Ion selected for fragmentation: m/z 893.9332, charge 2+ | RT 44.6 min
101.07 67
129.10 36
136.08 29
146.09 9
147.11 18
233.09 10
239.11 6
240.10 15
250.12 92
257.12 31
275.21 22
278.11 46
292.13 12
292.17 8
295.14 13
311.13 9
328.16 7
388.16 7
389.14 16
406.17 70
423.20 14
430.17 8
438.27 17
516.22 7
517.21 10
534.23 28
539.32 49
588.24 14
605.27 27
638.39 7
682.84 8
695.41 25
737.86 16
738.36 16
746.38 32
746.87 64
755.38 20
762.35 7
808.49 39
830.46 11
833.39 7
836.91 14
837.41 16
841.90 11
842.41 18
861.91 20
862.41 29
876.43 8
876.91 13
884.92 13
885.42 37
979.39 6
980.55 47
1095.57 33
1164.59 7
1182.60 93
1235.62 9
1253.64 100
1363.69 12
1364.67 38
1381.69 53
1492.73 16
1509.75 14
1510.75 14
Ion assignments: Q immonium (101.07), y1-H2O (129.10), Y immonium (136.08), y1 (147.11), a2 (250.12), internal QQ (257.12), y2 (275.21), b2 (278.11), internal YQ (292.13), internal YK (292.17), internal QQA (328.16), b3-H2O (388.16), b3-NH3 (389.14), b3 (406.17), y3 (438.27), b4-H2O (516.22), b4-NH3 (517.21), b4 (534.23), y4 (539.32), b5-NH3 (588.24), b5 (605.27), y5 (638.39), y13-NH3 2+ (682.84), y6 (695.41), y14-H2O 2+ (746.38), y14-NH3 2+ (746.87), y14 2+ (755.38), y7 (808.49), y15 2+ (836.91), y15 2+ 13C (837.41), p-H2O 2+ (884.92), p-NH3 2+ (885.42), y9 (980.55), y10 (1095.57), y11-H2O (1164.59), y11 (1182.60), y12-H2O (1235.62), y12 (1253.64), y13-H2O (1363.69), y13-NH3 (1364.67), y13 (1381.69), y14-NH3 (1492.73), y14 (1509.75), y14 13C (1510.75)
Proposed peptides:
  NYQQASDGDLGVTYKK [99%]
Chemical formula: C77H119N21O28; Calculated monoisotopic mass: 1785.8533 Da; Precursor mass error: -0.8 ppm; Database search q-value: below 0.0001; Measured neutral mass: 1785.852 Da

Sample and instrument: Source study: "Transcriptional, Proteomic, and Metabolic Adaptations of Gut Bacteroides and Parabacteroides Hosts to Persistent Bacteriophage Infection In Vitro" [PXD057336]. Proteins were cut into peptides with trypsin. How were the spectra acquired? On Orbitrap Exploris 480, using HCD.